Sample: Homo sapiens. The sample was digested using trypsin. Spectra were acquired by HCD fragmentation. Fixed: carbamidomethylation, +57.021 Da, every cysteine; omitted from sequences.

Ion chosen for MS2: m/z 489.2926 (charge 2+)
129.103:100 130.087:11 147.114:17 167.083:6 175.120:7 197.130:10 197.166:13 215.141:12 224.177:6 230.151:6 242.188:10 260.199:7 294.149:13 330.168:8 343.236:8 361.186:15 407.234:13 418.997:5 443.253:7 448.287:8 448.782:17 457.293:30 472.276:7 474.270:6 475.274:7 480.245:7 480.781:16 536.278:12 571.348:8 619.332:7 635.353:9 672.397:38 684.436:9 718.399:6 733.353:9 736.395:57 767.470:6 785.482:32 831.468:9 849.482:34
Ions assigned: y1-H2O 129.103, y1-NH3 130.087, y1 147.114, b2-H2O 224.177, y2-CH4SO 230.151, b2 242.188, y2 294.149, int(TVE) 330.168, b3 343.236, y3 407.234, int(LTVE) 443.253, prec-CH4SO++ 457.293, y4-CH4SO 472.276, prec-NH3++ 480.781, y4 536.278, b5 571.348, y5 635.353, y6-CH4SO 672.397, b6 684.436, y6 736.395, b7-CH4SO 767.470, y7-CH4SO 785.482, b7 831.468, y7 849.482
Top hit: KLTVELM[Oxidation]K - confident, 99%
PTMs: oxidation on M7
Molecular formula: C43H80N10O13S
Calculated mass: 976.5627 Da
Share of listed intensity explained: 76%
Species: Homo sapiens